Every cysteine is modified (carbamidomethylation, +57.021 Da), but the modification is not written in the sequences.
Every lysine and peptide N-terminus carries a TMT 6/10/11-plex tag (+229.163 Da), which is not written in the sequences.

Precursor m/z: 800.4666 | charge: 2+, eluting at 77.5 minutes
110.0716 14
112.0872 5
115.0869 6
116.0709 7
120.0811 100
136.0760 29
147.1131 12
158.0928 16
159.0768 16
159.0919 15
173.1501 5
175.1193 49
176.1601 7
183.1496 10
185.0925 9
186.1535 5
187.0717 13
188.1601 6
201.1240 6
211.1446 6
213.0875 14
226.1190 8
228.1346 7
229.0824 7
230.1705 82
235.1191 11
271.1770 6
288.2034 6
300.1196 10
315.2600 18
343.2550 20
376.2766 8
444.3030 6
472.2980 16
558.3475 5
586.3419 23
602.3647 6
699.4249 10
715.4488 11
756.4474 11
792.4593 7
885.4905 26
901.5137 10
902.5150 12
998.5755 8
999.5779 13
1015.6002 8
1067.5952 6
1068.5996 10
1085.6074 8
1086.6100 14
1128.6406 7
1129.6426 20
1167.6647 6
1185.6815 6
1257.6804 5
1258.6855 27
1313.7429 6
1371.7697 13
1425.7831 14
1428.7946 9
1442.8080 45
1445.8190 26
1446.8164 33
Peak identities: y1 at 175.1193 | y2 at 288.2034 | y5 at 602.3647 | y6 at 715.4488 | y8 at 901.5137 | y10 at 1128.6406 | y11 at 1257.6804 | b1 at 343.2550 | b2 at 472.2980 | b3 at 586.3419 | b4 at 699.4249 | b5 at 756.4474 | b6 at 885.4905 | b7 at 998.5755 | b8 at 1085.6074 | y1-NH3 at 158.0928 | y2-NH3 at 271.1770 | b8-H2O at 1067.5952 | a1 at 315.2600 | a2 at 444.3030 | a3 at 558.3475 | imm. R-NH3 at 112.0872 | tag ion at 230.1705
Peptide call: LENLGELSVQLR (prob. 0.99)
Modified residues: only the fixed ones
Molecular formula: C67[13C]4H123N18[15N]O22
Precursor error: -0.5 ppm
Backbone bonds with an ion: 10 of 11
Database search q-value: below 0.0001
Taxon: Drosophila melanogaster
Order not shown by the fragments: V9-Q10

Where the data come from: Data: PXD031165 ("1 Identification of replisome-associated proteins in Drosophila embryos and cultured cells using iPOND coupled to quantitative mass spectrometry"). The specimen is from Drosophila melanogaster. Conditions of this sample: extract: iPOND streptavidin pull-down of EdU-labelled nascent chromatin; multiplexed conditions: EdU pulse and thymidine chase replicates. Peptides were produced with trypsin as the protease. Fragmentation: HCD.